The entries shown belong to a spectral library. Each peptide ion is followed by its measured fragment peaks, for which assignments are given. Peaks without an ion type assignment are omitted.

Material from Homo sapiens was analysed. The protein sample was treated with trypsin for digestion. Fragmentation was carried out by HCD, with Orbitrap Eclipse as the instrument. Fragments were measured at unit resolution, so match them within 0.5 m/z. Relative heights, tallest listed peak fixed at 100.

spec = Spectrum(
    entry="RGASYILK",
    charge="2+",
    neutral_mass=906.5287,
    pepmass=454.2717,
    data=[
    (129.20, 37, "a1"),
    (136.13, 16, "imm Y"),
    (147.13, 47, "y1"),
    (260.28, 29, "y2"),
    (507.30, 10, "a5"),
    (535.29, 66, "b5"),
    (630.39, 9, "b6-H2O"),
    (648.41, 100, "b6"),
    (649.35, 32, "b6 M+1"),
    (694.39, 20, "y6"),
    (695.36, 9, "y6 M+1"),
    (733.48, 32, "a7 or y7-H2O"),
    (744.46, 8, "b7-NH3"),
    (761.39, 46, "b7"),
    (762.39, 22, "b7 M+1")
]
)
Est. probability: 0.99